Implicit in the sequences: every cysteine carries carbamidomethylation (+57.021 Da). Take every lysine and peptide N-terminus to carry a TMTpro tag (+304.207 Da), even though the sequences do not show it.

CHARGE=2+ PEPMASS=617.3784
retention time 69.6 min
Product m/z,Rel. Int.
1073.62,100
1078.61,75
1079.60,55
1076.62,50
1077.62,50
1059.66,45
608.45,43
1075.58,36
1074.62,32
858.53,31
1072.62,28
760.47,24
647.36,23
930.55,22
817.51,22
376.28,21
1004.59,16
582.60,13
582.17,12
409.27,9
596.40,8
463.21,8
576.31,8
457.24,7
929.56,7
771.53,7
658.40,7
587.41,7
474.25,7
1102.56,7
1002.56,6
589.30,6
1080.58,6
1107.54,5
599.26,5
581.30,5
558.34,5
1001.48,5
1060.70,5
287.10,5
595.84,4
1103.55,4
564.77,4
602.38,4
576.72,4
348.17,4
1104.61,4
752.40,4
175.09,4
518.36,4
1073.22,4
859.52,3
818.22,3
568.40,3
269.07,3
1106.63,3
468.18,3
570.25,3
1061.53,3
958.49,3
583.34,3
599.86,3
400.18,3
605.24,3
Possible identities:
- ASLALGLER - 99%
Monoisotopic mass: 1232.7413 Da
Explained intensity: 34%
Organism: Streptomyces formicae
Order taken from the database: none
Peak annotations:
* 1059.66 = b8
* 608.45 = prec-18^2
* 858.53 = y8
* 760.47 = b5
* 647.36 = b4
* 930.55 = b7
* 817.51 = b6
* 376.28 = b1
* 463.21 = b2
* 576.31 = b3
* 457.24 = y4-17
* 771.53 = y7
* 658.40 = y6
* 587.41 = y5
* 474.25 = y4
* 558.34 = b3-18
* 1060.70 = b8 M+1
* 287.10 = y2-17
* 348.17 = a1
* 175.09 = y1
* 859.52 = y8 M+1
* 570.25 = y5-17
* 400.18 = y3-17

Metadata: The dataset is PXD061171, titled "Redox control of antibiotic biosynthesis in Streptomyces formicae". The analysed material came from Streptomyces formicae. Recorded for this sample: material: whole-cell biomass; medium: SFM agar; time: 5 days growth. The proteins had been digested by trypsin. Acquisition: CID on Orbitrap Eclipse. Low-resolution MS/MS; allow 0.5 m/z on fragment masses.